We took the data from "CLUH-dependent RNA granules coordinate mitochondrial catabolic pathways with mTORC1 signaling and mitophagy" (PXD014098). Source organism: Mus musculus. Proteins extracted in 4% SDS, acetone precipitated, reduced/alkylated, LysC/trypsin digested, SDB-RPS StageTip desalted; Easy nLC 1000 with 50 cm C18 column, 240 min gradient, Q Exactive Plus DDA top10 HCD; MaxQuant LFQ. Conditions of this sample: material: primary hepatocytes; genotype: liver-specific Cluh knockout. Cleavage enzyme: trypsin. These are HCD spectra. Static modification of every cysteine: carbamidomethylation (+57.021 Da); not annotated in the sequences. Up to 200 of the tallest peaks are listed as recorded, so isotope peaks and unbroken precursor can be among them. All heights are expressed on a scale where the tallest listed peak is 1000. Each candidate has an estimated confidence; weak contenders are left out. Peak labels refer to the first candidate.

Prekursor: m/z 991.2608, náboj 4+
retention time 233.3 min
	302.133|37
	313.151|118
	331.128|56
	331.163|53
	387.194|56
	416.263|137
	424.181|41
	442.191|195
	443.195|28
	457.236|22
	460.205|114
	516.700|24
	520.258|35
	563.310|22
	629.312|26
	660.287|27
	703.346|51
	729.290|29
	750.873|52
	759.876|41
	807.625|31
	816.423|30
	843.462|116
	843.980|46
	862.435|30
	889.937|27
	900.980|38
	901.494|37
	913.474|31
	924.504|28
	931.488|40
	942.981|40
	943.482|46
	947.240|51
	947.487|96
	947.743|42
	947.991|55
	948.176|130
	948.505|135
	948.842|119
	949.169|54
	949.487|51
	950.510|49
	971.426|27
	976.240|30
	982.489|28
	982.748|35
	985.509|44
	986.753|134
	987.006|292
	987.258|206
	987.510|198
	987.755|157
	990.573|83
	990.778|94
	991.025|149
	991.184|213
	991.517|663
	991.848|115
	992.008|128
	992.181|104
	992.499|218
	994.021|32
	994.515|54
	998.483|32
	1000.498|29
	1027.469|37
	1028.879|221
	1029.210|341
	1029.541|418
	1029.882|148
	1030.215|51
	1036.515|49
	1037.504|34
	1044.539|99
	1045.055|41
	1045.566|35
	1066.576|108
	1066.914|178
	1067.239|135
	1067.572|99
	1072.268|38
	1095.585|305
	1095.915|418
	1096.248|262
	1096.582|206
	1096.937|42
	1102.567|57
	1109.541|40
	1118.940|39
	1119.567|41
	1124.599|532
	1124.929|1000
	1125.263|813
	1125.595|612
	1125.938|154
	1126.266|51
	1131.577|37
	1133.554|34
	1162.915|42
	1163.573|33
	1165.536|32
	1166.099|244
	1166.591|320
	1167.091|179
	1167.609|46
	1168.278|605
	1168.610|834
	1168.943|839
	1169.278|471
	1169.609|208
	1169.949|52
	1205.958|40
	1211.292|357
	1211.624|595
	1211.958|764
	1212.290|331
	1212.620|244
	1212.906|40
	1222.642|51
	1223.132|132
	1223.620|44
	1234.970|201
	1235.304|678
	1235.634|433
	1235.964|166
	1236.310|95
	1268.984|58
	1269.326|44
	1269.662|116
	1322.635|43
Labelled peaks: y32^3+i 1124.929, y33^3+2i 1168.943, y33^3+i 1168.610, y32^3+2i 1125.263, y34^3+2i 1211.958, y35^3+i 1235.304, y32^3+3i 1125.595, y33^3 1168.278, y34^3+i 1211.624, y32^3 1124.599, y33^3+3i 1169.278, y35^3+2i 1235.634, y29^3+2i 1029.541, y31^3+i 1095.915, y34^3 1211.292, y29^3+i 1029.210, y34^3+3i 1212.290, y23^2+i 1166.591, y31^3 1095.585, precursor-NH3^4 987.006, y31^3+2i 1096.248, y23^2 1166.099, y29^3 1028.879, precursor-NH3^4+i 987.258, y31^3+3i 1096.582, y35^3 1234.970, precursor-NH3^4+2i 987.510, b5-H2O 442.191, y23^2+2i 1167.091, y30^3+i 1066.914, y35^3+3i 1235.964, precursor-NH3^4+3i 987.755, y29^3+3i 1029.882, y4 416.263, y27^3+i 948.505, y30^3+2i 1067.239, precursor-H2O^4 986.753, y27^3 948.176, y27^3+2i 948.842, b4-H2O 313.151, y16^2 843.462, b5 460.205, y30^3 1066.576, y20^2 1044.539, y30^3+3i 1067.572, y27^3+3i 949.169, y19^2+i 994.515, b4 331.163, b14-H2O^2 750.873, b13^2 703.346, y24^2 1222.642, y18^2 950.510, y19-NH3^2 985.509, b14^2 759.876, y17^2 900.980, internal TAE 302.133, y19^2 994.021, b15^2 816.423, b5-H2O+i 443.195
Best hit: TGTAEMSSILEERILGADTSVDLEETGRVLSIGDGIAR
How sure: 0.90
Molecular formula: C165H281N47O63S; Monoisotopic mass: 3960.9950 Da; Matched intensity: 76%; Bonds covered: 17 of 37; From protein: ATP synthase F(1) complex subunit alpha, mitochondrial (Atp5f1a, Q03265); Organism: Mus musculus